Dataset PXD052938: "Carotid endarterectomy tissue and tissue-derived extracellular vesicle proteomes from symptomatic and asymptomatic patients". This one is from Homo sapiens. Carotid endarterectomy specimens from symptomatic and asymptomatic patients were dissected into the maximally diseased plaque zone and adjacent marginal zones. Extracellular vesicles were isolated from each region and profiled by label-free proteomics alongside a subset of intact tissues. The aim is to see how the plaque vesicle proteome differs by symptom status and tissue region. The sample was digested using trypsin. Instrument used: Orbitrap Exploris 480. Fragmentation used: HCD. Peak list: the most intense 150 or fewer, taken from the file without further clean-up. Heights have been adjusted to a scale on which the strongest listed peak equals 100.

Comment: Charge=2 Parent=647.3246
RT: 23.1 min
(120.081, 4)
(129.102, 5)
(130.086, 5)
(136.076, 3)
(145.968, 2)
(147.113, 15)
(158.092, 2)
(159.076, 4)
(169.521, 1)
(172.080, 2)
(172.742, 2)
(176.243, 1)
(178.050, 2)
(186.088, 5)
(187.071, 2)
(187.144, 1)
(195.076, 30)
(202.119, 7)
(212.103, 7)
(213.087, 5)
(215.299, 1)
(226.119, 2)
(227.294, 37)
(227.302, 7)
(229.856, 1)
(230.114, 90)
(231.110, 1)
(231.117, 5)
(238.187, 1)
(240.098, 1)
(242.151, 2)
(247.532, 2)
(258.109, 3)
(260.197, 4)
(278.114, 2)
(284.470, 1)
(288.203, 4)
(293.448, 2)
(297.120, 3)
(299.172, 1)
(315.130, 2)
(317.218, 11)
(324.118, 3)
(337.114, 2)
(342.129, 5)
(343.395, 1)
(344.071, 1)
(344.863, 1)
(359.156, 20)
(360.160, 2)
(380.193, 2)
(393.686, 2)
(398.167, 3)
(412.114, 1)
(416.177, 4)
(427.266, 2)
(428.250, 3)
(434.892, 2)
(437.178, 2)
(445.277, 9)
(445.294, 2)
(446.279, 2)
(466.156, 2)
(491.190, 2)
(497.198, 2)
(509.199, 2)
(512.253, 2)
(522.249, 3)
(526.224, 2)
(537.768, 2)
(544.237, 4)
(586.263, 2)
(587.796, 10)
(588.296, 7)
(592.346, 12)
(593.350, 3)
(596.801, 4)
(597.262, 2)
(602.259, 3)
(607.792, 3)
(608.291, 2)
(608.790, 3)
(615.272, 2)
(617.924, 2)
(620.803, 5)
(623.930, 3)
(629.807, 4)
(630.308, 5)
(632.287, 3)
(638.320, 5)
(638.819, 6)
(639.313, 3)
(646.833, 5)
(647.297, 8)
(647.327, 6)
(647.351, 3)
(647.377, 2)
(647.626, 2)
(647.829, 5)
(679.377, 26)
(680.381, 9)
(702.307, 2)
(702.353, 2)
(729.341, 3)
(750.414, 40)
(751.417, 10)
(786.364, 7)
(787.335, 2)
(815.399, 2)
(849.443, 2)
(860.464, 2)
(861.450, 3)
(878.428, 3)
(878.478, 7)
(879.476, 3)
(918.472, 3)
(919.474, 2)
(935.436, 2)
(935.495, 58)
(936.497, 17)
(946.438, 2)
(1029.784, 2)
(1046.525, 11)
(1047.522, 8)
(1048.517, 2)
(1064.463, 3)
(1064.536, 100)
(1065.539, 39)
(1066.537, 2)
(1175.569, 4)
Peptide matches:
* TQEGQASFQGLK, probability 99%
Precursor error: -1.1 ppm | Bond coverage: 11 of 11 | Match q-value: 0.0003 | From protein: Apolipoprotein B-100 (APOB, P04114) | Location: 4157-4168 | Neutral mass: 1292.635 Da | Order taken from the database: none
Peak identities: 1064.536 (y10); 230.114 (b2); 935.495 (y9); 750.414 (y7); 1065.539 (y10 M+1); 679.377 (y6); 359.156 (b3); 936.497 (y9 M+1); 147.113 (y1); 592.346 (y5); 1046.525 (y10-H2O); 317.218 (y3); 751.417 (y7 M+1); 587.796 (y11-H2O++); 680.381 (y6 M+1); 445.277 (y4); 1047.522 (y10-H2O M+1); 878.478 (y8); 202.119 (a2); 588.296 (y11-H2O++ M+1); 212.103 (b2-H2O); 647.327 (p++); 638.819 (p-H2O++ M+1); 638.320 (p-H2O++); 129.102 (y1-H2O); 186.088 (int. GQ); 213.087 (b2-NH3); 231.117 (b2 M+1); 342.129 (b3-NH3); 130.086 (y1-NH3); 120.081 (imm F); 260.197 (y2); 1175.569 (y11-NH3); 544.237 (b5); 159.076 (int. AS); 416.177 (b4); 596.801 (y11++); 398.167 (b4-H2O); 297.120 (int. QEG-H2O); 879.476 (y8 M+1); 861.450 (y8-NH3); 258.109 (int. QE); 428.250 (y4-NH3); 918.472 (y9-NH3); 593.350 (y5 M+1); 158.092 (int. GQ-CO); 360.160 (b3 M+1); 1048.517 (y10-H2O M+2); 615.272 (b6); 427.266 (y4-H2O); 597.262 (b6-H2O); 315.130 (int. QEG); 702.307 (b7); 860.464 (y8-H2O); 919.474 (y9-NH3 M+1); 526.224 (b5-H2O); 446.279 (y4 M+1); 1066.537 (y10 M+2); 187.071 (int. EG); 299.172 (int. QGL); 240.098 (int. QE-H2O)